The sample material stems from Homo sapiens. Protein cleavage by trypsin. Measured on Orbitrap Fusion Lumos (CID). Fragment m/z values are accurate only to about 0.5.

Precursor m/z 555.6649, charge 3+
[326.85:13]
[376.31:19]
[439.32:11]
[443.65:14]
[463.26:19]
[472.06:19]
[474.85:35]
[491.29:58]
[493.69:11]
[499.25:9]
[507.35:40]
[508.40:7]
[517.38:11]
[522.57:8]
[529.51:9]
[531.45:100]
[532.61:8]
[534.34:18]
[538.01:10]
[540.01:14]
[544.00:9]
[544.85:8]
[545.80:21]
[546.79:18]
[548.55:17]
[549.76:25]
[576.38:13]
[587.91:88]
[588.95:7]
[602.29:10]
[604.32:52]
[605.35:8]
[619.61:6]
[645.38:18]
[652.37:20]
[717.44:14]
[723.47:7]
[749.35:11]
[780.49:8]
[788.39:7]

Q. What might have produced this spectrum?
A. M[+15.9949]FK[+229.1629]PQALLDK[+229.1629] - near certain

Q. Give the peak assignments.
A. 326.85 is b3++, 376.31 is y1, 439.32 is b5++, 474.85 is b6++, 491.29 is y2, 507.35 is y7++, 531.45 is b7++, 549.76 is precursor-H2O+++, 587.91 is b8++, 604.32 is y3, 605.35 is y3 M+1, 645.38 is b9++, 652.37 is b3, 717.44 is y4, 749.35 is b4, 788.39 is y5

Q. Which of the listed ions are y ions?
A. y1, y2, y3, y4, y5 and y7.

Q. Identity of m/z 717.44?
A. The peak at m/z 717.44 is y4: the last 4 residues (LLDK), charge 1+.

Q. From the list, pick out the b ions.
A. b3, b4, b5, b6, b7, b8 and b9.